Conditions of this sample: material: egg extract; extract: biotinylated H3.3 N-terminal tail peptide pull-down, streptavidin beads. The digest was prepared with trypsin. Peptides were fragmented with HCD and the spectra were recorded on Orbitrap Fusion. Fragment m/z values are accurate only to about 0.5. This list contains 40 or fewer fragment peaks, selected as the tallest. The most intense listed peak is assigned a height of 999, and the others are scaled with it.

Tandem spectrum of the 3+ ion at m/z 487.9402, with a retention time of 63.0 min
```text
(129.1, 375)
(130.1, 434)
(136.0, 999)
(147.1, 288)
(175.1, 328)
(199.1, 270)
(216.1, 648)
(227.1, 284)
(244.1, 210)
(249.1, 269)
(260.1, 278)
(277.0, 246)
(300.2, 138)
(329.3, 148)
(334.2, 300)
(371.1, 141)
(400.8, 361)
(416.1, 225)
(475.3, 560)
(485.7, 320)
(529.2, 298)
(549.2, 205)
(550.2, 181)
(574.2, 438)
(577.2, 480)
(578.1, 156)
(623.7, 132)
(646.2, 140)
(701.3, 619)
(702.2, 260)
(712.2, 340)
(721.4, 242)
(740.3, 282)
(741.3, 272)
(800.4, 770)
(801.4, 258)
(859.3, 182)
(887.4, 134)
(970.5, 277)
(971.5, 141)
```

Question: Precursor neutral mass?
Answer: Neutral mass: 1460.799 Da; formula: (m/z − 1.00728) × 3.

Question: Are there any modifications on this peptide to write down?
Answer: Modifications to report: none.

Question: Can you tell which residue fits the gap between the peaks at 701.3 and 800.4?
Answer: The two peaks differ by 99.1; this matches valine (V), residue mass 99.1.

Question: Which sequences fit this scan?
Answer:
  SQFEGIVGDLIKR - 0.99

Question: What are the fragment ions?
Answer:
  175.1 y1
  199.1 b2-NH3
  216.1 b2
  400.8 y7²⁺
  416.1 y3
  485.7 y9²⁺
  529.2 y4
  549.2 b5
  623.7 y11²⁺
  701.3 y6
  702.2 y6 M+1
  800.4 y7
  801.4 y7 M+1
  970.5 y9
  971.5 y9 M+1

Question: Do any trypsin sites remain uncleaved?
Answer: Missed sites: 1, after K12.

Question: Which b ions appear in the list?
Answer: b2 and b5.